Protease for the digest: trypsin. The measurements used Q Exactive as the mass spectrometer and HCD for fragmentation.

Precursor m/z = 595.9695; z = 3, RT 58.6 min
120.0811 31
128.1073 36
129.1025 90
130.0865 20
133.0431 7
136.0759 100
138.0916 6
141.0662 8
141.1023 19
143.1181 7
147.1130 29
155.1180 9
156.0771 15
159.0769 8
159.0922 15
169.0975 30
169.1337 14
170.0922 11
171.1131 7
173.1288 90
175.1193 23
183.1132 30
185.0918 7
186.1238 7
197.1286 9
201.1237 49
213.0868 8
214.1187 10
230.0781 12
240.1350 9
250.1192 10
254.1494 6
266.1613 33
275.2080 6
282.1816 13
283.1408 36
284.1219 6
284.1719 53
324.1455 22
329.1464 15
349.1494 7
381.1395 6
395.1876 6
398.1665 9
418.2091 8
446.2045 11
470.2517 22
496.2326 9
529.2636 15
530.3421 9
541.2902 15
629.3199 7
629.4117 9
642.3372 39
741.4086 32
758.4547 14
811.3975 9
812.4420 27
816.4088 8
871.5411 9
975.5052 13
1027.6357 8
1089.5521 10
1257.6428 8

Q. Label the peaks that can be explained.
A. {"imm. Y": 136.0759, "a2": 173.1288, "y1-H2O": 129.1025, "y2": 284.1719, "b2": 201.1237, "y5": 642.3372, "int. PAN": 283.1408, "y2-H2O": 266.1613, "y6": 741.4086, "int. PA": 169.0975, "b2-H2O": 183.1132, "y1": 147.1130, "y7": 812.4420, "int. WH": 324.1455, "y3": 470.2517, "y1-NH3": 130.0865, "int. PA-CO": 141.1023, "imm. W": 159.0922, "y4": 541.2902, "b5": 529.2636, "int. VND": 329.1464, "b3-H2O": 282.1816, "y8": 975.5052, "int. ND": 230.0781, "int. PANY": 446.2045, "int. VN": 214.1187, "y9": 1089.5521, "int. NDPA": 398.1665, "int. TAWH": 496.2326, "b8": 811.3975, "y11": 1257.6428, "int. DP": 213.0868, "int. DP-CO": 185.0918, "int. AV": 171.1131, "y11^2+": 629.3199, "int. AV-CO": 143.1181, "int. VN-CO": 186.1238, "int. ANY": 349.1494, "int. DPA": 284.1219}

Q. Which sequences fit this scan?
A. VTVNDPANYAVTAWHK
Probability: 99%
Lower-ranked matches: none

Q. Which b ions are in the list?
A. b2, b5 and b8.